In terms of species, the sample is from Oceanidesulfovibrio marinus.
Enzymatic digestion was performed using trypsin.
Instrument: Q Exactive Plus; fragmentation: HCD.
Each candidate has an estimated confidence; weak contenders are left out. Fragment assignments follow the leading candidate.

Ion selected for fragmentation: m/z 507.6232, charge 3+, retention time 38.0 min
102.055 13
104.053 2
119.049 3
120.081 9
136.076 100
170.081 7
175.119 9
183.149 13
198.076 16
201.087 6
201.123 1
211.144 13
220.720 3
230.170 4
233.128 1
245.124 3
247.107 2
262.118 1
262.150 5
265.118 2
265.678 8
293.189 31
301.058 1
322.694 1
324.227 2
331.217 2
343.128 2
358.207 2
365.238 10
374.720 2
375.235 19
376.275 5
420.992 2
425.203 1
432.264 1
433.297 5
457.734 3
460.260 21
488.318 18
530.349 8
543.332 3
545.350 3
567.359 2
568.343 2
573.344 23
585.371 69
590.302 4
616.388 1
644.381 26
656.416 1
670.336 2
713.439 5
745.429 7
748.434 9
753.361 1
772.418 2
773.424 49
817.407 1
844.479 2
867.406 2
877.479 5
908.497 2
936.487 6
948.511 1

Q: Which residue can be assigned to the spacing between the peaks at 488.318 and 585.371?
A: Peak-to-peak difference 97.053; matches proline (P), residue mass 97.053.

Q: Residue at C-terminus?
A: Arginine [R].

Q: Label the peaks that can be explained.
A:
Imm-Y: 136.076
y5: 585.371
b5: 773.424
y5^2: 293.189
b4: 644.381
b3: 573.344
b2: 460.260
y3: 375.235
y4: 488.318
internal PL-28: 183.149
internal PL: 211.144
Imm-E: 102.055
y1: 175.119
y6: 748.434
a5: 745.429
b6: 936.487
internal AE: 201.087
y2: 262.150
y7: 877.479
whole tag: 230.170
a3: 545.350
y2-17: 245.124
b1: 331.217
internal PLI: 324.227
y6^2: 374.720
y5-17: 568.343
a6: 908.497
y5-18: 567.359
y3-17: 358.207
a4: 616.388
a2: 432.264
internal IS: 201.123
y8: 948.511

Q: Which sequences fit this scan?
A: [TMT6plex]-TEIAEYPLISR
Confidence in the match: 0.99

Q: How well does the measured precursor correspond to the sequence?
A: From the calculated m/z, 507.6222, an error of +1.9 ppm follows.

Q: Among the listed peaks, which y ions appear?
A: y1, y2, y3, y4, y5, y6, y7 and y8.

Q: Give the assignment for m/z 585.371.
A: The ion y5 accounts for m/z 585.371: the last 5 residues (PLISR), charge 1+.